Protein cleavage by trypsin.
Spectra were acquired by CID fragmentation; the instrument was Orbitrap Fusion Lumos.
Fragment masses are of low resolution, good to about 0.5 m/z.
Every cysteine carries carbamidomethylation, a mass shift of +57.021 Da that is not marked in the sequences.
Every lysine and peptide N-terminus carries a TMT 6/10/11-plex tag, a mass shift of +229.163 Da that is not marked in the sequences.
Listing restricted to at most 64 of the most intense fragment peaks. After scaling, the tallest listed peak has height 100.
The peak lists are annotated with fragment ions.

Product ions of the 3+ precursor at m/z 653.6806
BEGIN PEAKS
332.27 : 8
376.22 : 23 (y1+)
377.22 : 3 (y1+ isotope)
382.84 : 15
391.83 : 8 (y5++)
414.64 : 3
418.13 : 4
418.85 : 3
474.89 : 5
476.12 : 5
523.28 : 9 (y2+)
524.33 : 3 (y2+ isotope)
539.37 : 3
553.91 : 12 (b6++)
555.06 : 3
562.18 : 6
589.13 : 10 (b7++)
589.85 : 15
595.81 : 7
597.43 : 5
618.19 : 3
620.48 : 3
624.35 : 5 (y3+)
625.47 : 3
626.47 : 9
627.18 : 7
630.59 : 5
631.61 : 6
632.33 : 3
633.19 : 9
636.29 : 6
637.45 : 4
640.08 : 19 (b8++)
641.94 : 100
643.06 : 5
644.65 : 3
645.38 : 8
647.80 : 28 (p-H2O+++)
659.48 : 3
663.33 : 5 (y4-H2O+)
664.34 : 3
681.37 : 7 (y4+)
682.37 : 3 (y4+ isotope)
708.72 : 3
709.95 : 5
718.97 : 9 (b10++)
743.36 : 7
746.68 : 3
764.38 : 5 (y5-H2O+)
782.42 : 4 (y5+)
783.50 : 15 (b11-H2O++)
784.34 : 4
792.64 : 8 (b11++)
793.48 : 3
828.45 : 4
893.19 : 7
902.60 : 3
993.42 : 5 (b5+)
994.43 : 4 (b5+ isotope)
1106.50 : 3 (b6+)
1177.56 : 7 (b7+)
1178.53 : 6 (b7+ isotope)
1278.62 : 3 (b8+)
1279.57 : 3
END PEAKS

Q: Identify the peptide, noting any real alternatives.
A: EWFWDLATGTM[Oxidation]K (confidence 99%)

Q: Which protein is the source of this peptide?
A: Hemopexin (HPX, P02790), residues 167 to 178.

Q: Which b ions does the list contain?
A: b5, b6, b7, b8, b10 and b11.

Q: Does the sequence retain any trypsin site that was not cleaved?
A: Zero.

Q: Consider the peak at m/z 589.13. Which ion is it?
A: m/z 589.13 is identified as b7++, representing the first 7 residues (EWFWDLA), charge 2+.